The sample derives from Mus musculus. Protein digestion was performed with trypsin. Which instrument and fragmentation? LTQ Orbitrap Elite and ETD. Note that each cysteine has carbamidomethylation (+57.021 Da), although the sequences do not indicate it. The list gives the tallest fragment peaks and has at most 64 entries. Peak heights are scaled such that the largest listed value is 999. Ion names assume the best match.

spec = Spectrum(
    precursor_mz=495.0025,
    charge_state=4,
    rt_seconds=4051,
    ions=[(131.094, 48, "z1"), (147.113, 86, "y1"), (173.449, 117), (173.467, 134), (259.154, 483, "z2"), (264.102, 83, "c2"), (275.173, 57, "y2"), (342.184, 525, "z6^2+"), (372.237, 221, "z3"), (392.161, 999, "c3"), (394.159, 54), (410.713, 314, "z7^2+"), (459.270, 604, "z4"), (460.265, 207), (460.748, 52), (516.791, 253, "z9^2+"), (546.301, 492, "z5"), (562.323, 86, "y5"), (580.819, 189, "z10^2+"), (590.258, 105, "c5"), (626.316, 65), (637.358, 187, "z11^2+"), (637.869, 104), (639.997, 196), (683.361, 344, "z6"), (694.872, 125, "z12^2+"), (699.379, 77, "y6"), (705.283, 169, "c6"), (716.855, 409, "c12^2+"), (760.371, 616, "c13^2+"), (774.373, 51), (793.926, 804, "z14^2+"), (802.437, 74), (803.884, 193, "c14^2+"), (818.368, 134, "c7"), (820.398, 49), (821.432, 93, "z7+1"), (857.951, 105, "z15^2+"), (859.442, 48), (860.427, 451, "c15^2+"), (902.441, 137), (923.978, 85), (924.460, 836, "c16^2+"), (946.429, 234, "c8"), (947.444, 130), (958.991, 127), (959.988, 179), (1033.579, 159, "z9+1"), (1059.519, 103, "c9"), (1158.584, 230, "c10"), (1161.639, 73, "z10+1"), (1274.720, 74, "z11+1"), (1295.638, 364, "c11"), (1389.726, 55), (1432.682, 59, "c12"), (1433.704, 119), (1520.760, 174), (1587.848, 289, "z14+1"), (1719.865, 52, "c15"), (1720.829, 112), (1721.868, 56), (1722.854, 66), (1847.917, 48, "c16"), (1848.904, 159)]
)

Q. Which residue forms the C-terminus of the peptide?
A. It is lysine (K).

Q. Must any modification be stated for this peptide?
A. No, none.

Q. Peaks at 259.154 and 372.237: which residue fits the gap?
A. Gap 113.083: leucine or isoleucine (L/I), residue mass 113.084.

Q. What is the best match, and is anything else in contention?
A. DMQTPDIQLVHHSSIQK - 99%

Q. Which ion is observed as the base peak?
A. Peak m/z 392.161 -> c3: the first 3 residues (DMQ), charge 1+.